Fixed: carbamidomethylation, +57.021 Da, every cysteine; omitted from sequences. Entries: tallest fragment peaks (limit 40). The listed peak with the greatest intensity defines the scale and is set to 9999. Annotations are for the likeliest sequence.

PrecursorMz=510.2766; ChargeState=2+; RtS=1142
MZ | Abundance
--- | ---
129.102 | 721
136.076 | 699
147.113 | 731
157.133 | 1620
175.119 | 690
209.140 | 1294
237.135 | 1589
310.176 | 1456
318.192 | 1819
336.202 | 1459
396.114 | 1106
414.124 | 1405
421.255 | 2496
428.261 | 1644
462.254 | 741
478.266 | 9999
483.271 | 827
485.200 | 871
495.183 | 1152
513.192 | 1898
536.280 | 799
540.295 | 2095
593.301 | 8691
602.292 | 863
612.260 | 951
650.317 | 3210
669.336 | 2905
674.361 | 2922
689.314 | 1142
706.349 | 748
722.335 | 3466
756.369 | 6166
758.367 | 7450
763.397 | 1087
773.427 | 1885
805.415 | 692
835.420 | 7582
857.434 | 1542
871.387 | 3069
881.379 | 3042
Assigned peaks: y(1) (147.113); y(4) (478.266); b(6) (689.314); y(1)-H2O (129.102)
Possible sequences:
1. EEVIAM(ox)LAK	50%
Precursor neutral mass: 1018.539 Da
Probable second peptide in the scan: M(ox)DYGDFVR/2 at m/z 509.72, with y(1) (175.119); y(3) (421.255); y(4) (536.280); y(5) (593.301); y(6) (756.369)

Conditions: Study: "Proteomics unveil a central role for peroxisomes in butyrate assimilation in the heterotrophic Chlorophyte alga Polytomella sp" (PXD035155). Sample: Polytomella sp. SAG 198.80. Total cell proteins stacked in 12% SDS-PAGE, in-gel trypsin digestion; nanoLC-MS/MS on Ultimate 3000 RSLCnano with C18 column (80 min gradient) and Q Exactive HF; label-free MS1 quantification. Conditions of this sample: strain: SAG 198.80; material: cells; medium: HBP medium with butyrate (1 gC/L); time: exponential growth phase. Proteins were proteolysed with trypsin. Measured on Q Exactive HF.